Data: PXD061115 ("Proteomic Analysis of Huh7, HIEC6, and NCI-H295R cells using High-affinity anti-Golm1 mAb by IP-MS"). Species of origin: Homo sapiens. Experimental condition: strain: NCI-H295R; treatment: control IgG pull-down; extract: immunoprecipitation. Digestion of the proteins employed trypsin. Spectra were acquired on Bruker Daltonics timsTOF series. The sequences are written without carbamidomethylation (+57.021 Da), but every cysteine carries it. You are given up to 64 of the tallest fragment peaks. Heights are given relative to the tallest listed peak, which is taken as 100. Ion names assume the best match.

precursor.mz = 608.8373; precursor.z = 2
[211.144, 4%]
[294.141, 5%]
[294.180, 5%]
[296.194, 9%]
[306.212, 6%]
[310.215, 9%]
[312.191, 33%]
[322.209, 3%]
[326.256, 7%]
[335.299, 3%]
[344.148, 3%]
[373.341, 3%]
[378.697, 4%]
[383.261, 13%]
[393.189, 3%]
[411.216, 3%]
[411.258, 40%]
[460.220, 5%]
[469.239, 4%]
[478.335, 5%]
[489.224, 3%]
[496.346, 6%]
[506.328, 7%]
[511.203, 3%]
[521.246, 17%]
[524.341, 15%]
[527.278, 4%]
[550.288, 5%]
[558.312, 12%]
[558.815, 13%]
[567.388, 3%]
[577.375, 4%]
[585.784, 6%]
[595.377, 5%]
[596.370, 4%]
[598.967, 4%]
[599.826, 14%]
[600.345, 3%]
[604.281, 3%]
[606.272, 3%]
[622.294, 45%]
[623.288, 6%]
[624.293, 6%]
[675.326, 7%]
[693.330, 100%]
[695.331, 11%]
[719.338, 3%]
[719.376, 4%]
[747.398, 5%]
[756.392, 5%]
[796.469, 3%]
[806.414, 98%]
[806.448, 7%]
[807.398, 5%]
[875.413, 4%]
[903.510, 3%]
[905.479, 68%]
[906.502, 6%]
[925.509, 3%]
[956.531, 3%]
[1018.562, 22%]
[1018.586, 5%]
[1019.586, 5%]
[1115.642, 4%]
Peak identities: y3 +MSR (393.189), y4 +Q (521.246), y5 +T (622.294), y6 +A (693.330), y7 +L (806.414), y8 +V (905.479), y9 +L (1018.562), y10(2+) +P (558.312), b3 +TPL (312.191), b4 +V (411.258), b5 +L (524.341), b6 +A (595.377), y5-H2O (604.281), y6-H2O (675.326), b3-H2O (294.180), b5-H2O (506.328), a4 (383.261), a5 (496.346), p-H2O(2+) (599.826), int PL (211.144), y10(2+) isotope (558.815)
Interpretation: TPLVLATQMSR
Confidence: 99%
PTMs: none
Mass error: -3.7 ppm
Matched intensity: 72%
Backbone bonds with an ion: 8 of 10
Protein match: Uveal autoantigen with coiled-coil domains and ankyrin repeats (UACA, Q9BZF9)
Residues: 169-179
Protein's organism: Homo sapiens
Order not shown by the fragments: M9-R11